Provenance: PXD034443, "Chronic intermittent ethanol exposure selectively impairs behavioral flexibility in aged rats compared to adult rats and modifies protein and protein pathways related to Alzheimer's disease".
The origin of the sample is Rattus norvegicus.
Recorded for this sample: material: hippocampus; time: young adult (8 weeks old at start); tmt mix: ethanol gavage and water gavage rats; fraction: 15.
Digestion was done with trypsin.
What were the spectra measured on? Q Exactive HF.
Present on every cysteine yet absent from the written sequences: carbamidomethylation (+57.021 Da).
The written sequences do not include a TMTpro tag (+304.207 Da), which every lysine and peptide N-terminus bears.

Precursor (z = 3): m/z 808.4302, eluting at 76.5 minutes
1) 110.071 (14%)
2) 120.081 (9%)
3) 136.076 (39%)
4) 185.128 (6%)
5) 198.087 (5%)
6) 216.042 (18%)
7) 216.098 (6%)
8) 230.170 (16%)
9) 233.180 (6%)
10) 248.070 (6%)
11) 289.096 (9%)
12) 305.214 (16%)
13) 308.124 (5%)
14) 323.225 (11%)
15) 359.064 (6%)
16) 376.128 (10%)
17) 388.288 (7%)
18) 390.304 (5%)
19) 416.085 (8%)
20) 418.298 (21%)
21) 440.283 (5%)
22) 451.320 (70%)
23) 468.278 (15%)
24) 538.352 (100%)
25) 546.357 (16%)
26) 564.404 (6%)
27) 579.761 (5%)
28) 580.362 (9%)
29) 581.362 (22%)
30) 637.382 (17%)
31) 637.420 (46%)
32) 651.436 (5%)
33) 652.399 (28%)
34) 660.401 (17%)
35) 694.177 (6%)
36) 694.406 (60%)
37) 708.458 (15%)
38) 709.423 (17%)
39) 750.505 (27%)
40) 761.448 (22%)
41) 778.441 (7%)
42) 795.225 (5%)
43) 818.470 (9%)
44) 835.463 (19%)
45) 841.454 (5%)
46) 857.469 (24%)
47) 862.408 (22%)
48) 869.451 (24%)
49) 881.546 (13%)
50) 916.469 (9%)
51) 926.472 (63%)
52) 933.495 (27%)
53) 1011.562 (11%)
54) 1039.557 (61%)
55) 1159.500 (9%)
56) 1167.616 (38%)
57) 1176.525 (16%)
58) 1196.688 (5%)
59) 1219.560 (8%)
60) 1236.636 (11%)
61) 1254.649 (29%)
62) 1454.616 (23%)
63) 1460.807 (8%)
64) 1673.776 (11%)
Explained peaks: 451.320 y1 +K | 538.352 y2 +S | 637.420 y3 +V | 750.505 y4 +L | 881.546 y5 +M | 468.278 b1 +Y | 581.362 b2 +L | 652.399 b3 +A | 709.423 b4 +G | 869.451 b5 +C | 926.472 b6 +G | 1039.557 b7 +L | 1167.616 b8 +Q | 1254.649 b9 +S | 1673.776 b12 +CQM | 1236.636 b9-H2O | 440.283 a1 | 841.454 a5 | 1011.562 a7 | 185.128 LA internal | 198.087 QS-H2O internal | 216.098 QS internal | 248.070 SC internal | 289.096 CQ internal | 376.128 QSC internal | 136.076 immonium Y | 305.214 cleaved tag
Call: YLAGCGLQSCQMLVSK 99%
Monoisotopic mass: 2422.2668 Da; Precursor mass error: +0.8 ppm; Intensity explained: 58%; Source protein: Ryanodine receptor 2 (Ryr2, B0LPN4); Residues: 2260-2275; Neutral mass: 2422.269 Da